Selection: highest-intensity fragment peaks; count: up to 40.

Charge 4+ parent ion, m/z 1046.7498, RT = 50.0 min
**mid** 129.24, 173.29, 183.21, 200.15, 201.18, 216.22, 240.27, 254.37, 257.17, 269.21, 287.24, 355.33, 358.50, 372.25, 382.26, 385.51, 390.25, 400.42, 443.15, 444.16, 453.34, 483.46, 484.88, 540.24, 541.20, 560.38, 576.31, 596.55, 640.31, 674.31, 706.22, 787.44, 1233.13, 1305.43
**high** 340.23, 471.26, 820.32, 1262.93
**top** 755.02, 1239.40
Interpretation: LSAGAAPSEESPERPVEPTEEQQQQPPTEDPQ[+0.9840]FLHQAK
ID confidence: 0.55
Other candidates: LSAGAAPSEESPERPVEPTEEQQQQPPTEDPQFLHQ[+0.9840]AK, 0.05
The peaks do not settle the modification site.
Measured neutral mass: 4182.970 Da
Ions assigned (top candidate):
483.46	y4
596.55	y5
755.02	y13^2+
1239.40	y21^2+
1305.43	y35^3+
400.42	b5
471.26	b6
129.24	y1-18
200.15	y2-18
183.21	b2-18
254.37	b3-18
382.26	b5-18
453.34	b6-18
173.29	a2

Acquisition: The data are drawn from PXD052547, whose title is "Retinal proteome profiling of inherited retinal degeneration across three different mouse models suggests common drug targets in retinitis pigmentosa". The biological material was derived from Mus musculus. The sample: material: retina; genotype: RhoP23H/WT heterozygous; health: retinitis pigmentosa model (autosomal dominant). The proteins had been digested by trypsin. Note that the data were acquired on Orbitrap Fusion Lumos with HCD fragmentation. The fragment scans are low resolution (about ±0.5 m/z).